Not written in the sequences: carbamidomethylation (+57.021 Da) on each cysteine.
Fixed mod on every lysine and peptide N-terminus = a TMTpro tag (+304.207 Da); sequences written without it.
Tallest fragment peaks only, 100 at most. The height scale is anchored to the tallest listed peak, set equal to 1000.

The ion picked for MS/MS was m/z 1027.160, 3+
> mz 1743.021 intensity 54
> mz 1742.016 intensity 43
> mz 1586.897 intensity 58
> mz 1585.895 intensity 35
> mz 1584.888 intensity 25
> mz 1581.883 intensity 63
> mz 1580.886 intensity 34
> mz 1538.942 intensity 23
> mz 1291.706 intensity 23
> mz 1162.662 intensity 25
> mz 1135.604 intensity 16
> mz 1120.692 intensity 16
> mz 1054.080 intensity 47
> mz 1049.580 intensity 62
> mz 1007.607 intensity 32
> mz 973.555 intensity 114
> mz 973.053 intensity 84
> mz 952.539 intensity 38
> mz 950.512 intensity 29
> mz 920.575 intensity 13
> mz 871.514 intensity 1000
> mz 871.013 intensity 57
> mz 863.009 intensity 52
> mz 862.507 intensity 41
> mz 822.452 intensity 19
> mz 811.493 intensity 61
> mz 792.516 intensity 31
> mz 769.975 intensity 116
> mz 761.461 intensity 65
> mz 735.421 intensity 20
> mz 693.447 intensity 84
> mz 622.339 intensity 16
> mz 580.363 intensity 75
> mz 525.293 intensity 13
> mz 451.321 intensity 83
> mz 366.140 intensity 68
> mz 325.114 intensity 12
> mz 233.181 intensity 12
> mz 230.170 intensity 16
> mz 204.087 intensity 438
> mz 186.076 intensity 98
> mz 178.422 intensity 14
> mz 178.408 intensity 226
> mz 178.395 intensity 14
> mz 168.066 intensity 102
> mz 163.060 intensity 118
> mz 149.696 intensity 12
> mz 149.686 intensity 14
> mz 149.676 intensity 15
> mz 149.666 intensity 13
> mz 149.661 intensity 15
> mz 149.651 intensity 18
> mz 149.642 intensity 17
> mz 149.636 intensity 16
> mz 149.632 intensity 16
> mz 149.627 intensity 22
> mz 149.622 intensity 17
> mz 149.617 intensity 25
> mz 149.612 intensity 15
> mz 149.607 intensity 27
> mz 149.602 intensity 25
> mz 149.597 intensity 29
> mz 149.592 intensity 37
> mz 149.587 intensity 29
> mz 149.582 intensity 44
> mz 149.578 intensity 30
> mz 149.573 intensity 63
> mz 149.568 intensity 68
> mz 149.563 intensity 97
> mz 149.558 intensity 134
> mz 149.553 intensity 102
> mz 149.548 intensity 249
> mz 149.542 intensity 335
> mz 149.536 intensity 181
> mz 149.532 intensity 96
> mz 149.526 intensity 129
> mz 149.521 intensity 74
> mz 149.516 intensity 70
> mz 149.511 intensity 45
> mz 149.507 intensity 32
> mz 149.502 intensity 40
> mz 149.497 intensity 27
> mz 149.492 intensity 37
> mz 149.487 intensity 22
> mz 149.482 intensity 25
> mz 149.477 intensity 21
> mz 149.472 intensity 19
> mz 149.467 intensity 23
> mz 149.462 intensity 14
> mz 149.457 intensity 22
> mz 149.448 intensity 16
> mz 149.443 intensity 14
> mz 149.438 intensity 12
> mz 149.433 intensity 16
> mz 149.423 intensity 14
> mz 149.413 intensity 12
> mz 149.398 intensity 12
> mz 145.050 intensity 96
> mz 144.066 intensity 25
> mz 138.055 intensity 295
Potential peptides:
#1 N(HexNAc2Hex7)ISQVLEK (0.90)
Modified residues: an N-glycan of composition HexNAc2Hex7 on N1 | Molecular formula: C114[13C]14H217N15[15N]4O65 | Bonds covered: 7 of 7 | Protein: Disintegrin and metalloproteinase domain-containing protein 10 (ADAM10, O14672) | Protein positions: 439-446 | Precursor neutral mass: 3078.458 Da
Annotated peaks: 138.055 -> oxonium HexNAc fragment, 144.066 -> oxonium HexNAc fragment, 168.066 -> oxonium HexNAc-2H2O, 186.076 -> oxonium HexNAc-H2O, 204.087 -> oxonium HexNAc, 366.140 -> oxonium HexHexNAc, 451.321 -> y1+, 580.363 -> y2+, 693.447 -> y3+, 769.975 -> Y0++, 792.516 -> y4+, 871.514 -> Y1++, 920.575 -> y5+, 973.053 -> Y2++, 973.555 -> Y2++ isotope, 1007.607 -> y6+, 1054.080 -> Y3++, 1120.692 -> y7+, 1538.942 -> Y0+, 1742.016 -> Y1+, 1743.021 -> Y1+ isotope

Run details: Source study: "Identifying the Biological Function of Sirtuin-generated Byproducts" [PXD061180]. The sample comes from Homo sapiens. Recorded for this sample: strain: HCT116; material: cell lysate; extract: soluble fraction after 48-58 °C heat gradient; multiplexed treatments: water control, O-acetyl-ADP-ribose, ADP-ribose, nicotinamide, NAD, AMP (1 mM each). Enzyme used for proteolysis: trypsin. Spectra were recorded on Orbitrap Fusion Lumos using HCD fragmentation.